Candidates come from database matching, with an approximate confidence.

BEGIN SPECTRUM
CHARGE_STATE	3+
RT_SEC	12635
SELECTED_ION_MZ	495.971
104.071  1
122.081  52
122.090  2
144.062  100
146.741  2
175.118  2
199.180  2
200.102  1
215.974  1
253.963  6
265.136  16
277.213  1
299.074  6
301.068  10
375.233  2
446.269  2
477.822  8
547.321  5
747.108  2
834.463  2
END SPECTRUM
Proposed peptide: LIAQIISSLTASLR
Probability correct: 90%
Runners-up: none found
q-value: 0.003; Precursor neutral mass: 1484.891 Da
Identified fragments: 547.321 y(5)+, 446.269 y(4)+, 199.180 a(2)+, 375.233 y(3)+, 834.463 y(8)+, 175.118 y(1)+

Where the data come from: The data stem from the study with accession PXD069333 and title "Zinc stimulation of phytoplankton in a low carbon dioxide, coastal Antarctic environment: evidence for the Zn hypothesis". Recorded for this sample: organism: marine phytoplankton community (marine metagenome); material: seawater particulate biomass on GFF filter; setting: coastal Antarctic surface ocean, shipboard incubation; treatment: iron + zinc. Digestion of the proteins employed trypsin. The data come from Orbitrap Fusion.